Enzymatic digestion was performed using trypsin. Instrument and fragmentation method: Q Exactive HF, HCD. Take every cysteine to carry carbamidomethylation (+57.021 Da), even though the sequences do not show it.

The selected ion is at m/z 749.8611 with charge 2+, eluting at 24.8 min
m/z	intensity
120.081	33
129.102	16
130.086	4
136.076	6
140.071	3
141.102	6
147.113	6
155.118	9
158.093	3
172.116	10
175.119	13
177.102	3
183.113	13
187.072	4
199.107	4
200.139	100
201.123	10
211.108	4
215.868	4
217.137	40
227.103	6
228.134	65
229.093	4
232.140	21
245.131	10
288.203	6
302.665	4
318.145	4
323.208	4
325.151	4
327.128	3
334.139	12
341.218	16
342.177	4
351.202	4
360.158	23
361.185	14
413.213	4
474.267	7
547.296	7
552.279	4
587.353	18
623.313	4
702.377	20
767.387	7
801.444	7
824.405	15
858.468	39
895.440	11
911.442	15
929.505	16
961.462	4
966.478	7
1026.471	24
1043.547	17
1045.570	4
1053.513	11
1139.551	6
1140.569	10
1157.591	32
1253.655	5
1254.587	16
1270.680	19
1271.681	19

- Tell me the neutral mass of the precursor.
  Evaluating 2 × (m/z − 1.00728) gives 1497.708 Da.

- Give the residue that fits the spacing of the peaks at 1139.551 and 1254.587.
  The distance between the peaks is 115.036, which fits the residue mass of aspartate (D), 115.027.

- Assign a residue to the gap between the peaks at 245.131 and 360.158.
  The interval measures 115.027 and matches aspartate (D), residue mass 115.027.

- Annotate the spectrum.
  217.14 (a2); 120.08 (imm F); 1026.47 (y9); 360.16 (b3); 1254.59 (y11); 911.44 (y8); 175.12 (y1); 245.13 (b2); 767.39 (y6); 1139.55 (y10); 158.09 (y1-NH3)

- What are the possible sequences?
  MIDIN[Deamidated]GSACFLTR, probability 98%

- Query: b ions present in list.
  b2 and b3.

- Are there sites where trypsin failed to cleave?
  Missed cleavages: none.

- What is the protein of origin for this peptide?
  Aminomethyltransferase (LOC100824957, I1J202), residues 214 to 226.

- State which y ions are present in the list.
  y1, y6, y8, y9, y10 and y11.